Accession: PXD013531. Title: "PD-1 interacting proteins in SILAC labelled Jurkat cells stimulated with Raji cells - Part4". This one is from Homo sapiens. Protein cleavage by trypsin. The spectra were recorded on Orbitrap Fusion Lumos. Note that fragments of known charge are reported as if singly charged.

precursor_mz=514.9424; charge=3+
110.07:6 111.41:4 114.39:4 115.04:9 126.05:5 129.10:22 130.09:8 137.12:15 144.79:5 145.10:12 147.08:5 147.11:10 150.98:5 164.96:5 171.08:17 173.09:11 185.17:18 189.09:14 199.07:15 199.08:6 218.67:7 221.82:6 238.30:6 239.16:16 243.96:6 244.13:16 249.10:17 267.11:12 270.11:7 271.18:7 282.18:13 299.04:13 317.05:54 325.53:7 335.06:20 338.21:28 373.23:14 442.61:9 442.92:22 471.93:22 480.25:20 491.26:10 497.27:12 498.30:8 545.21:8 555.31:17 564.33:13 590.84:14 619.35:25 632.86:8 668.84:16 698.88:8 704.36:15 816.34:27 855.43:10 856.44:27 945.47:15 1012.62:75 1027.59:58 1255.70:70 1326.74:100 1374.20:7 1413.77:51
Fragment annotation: y2 +PR(+10.01) (282.18) | y6++ (373.23) | y8 +TR(+10.01) (1012.62) | y9++ +D (564.33) | y11 +GA (1255.70) | y12 +A (1326.74) | y12+++ (442.92) | y13 +S (1413.77) | y13+++ (471.93) | y8-NH3++ (498.30) | y10-H2O++ (590.84) | y11-H2O++ (619.35) | y13-NH3++ (698.88) | b2-H2O (199.07) | b3-H2O (270.11) | a2 (189.09) | int DTR(+10.01)P (480.25)
Candidates, best first:
1. ESAGADTR(+10.01)PTVR(+10.01)PR(+10.01) (prob. 0.99)
Modifications: a heavy SILAC label on R8, a heavy SILAC label on R12 and a heavy SILAC label on R14
Formula: C43[13C]18H105N11[15N]12O22
Monoisotopic mass: 1541.8053 Da
Error: +0.1 ppm
Species: Homo sapiens